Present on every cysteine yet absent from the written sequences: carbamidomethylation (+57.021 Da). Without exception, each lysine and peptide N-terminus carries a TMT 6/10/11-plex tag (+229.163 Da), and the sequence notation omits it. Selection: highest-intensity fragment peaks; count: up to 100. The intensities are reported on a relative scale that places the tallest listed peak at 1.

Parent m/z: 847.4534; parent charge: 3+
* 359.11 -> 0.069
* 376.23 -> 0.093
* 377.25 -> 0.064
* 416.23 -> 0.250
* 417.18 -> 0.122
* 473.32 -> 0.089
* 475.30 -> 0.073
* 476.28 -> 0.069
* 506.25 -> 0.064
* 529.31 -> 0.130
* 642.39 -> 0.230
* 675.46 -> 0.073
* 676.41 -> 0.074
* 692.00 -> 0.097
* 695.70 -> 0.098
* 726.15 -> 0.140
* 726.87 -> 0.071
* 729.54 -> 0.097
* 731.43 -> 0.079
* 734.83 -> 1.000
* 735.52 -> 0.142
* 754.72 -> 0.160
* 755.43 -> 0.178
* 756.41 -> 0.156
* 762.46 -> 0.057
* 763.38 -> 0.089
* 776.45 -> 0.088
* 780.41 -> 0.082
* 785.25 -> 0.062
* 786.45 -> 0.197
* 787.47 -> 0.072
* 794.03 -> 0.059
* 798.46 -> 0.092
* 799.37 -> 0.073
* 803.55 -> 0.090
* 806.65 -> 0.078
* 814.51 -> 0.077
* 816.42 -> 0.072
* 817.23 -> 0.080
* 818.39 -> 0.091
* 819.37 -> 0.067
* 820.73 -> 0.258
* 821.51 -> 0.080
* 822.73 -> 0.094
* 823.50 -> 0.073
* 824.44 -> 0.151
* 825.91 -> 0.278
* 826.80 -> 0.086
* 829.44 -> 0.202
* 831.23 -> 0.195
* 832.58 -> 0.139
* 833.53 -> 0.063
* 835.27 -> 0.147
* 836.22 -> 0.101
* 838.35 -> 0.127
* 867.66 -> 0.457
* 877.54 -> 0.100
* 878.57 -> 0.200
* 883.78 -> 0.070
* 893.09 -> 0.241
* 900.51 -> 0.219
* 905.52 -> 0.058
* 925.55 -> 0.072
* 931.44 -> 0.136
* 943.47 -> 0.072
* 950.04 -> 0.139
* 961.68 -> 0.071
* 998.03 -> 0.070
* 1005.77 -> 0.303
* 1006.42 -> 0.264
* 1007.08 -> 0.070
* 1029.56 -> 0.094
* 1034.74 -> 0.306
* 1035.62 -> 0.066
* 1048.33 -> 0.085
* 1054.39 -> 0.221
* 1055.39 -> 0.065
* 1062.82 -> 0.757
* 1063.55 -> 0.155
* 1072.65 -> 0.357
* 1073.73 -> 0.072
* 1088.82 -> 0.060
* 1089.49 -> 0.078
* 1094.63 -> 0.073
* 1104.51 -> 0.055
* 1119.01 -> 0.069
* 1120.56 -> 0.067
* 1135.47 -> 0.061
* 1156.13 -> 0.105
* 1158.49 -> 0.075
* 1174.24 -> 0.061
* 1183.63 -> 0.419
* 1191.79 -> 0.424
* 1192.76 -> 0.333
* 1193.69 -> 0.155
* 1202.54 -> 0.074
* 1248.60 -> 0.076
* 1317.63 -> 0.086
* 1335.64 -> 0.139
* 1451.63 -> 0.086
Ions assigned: 900.51 = y8; 1029.56 = y9; 1158.49 = y10; 734.83 = y13++; 950.04 = y17++; 1006.42 = y18++; 1063.55 = y19++; 1120.56 = y20++; 416.23 = b2; 529.31 = b3; 642.39 = b4; 755.43 = b5; 943.47 = b7; 1072.65 = b8; 692.00 = b11++; 893.09 = b15++; 1119.01 = b19++; 1183.63 = b20++; 824.44 = b6-H2O; 925.55 = b7-H2O; 814.51 = a6; 1073.73 = b8 isotope
Top candidate: ADLLLSTQ[Deamidated]PGREEGSPLELER
Estimated probability: 99%
Modified residues: deamidation on Q8; Chemical formula: C106[13C]4H183N28[15N]O39; Error: +2.0 ppm; Share of listed intensity explained: 31%; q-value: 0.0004; Organism: Homo sapiens; Order taken from the database: S6-T7, P9-R11, G14-S15, P16-L19

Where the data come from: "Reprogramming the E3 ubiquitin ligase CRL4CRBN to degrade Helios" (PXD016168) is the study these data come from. The analysed material came from Homo sapiens. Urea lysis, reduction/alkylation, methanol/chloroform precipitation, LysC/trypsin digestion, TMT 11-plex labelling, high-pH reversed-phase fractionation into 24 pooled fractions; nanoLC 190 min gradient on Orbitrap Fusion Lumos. Recorded for this sample: run type: fraction series; strain: Jurkat; material: cells; health: T-cell acute lymphoblastic leukemia cell line; time: 4 hours; tmt channels: vehicle (DMSO) x3, ALV1 1 µM, ALV2 1 µM; fraction: 4. The sample was digested using trypsin. Peptides were fragmented with CID and the spectra were recorded on Orbitrap Fusion Lumos. Fragment masses are of low resolution, good to about 0.5 m/z.